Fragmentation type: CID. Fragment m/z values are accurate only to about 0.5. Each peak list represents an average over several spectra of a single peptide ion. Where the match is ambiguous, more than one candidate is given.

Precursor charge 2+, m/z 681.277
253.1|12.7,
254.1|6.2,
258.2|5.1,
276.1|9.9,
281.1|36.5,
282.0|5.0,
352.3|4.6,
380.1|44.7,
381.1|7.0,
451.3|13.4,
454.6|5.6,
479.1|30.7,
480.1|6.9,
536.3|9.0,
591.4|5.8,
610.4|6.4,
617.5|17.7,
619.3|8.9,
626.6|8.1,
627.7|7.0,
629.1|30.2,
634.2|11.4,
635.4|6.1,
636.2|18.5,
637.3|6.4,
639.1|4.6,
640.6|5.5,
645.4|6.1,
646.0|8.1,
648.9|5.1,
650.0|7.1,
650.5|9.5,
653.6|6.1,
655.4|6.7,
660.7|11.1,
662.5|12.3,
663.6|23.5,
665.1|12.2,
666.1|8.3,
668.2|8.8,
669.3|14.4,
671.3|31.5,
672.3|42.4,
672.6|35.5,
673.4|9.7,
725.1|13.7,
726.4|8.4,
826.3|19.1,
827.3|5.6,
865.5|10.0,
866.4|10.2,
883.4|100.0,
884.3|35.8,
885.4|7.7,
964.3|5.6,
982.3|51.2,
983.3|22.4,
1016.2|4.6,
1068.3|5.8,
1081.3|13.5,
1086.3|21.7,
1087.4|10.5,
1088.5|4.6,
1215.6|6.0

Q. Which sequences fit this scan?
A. C[+39.9949]HVVGTC[+57.0215]SSDEK
Confidence: very high

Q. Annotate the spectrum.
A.
* 276.1 = y2
* 725.1 = y6
* 826.3 = y7
* 883.4 = y8
* 982.3 = y9
* 1081.3 = y10
* 281.1 = b2
* 380.1 = b3
* 479.1 = b4
* 536.3 = b5
* 1086.3 = b10
* 258.2 = y2-H2O
* 964.3 = y9-H2O
* 619.3 = b6-H2O
* 1068.3 = b10-H2O
* 253.1 = a2
* 672.3 = p-H2O 2+
* 381.1 = b3 iso1
* 480.1 = b4 iso1
* 827.3 = y7 iso1
* 983.3 = y9 iso1
* 1087.4 = b10 iso1

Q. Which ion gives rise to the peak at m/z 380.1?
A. m/z 380.1 is due to b3, that is, the first 3 residues (CHV), charge 1+.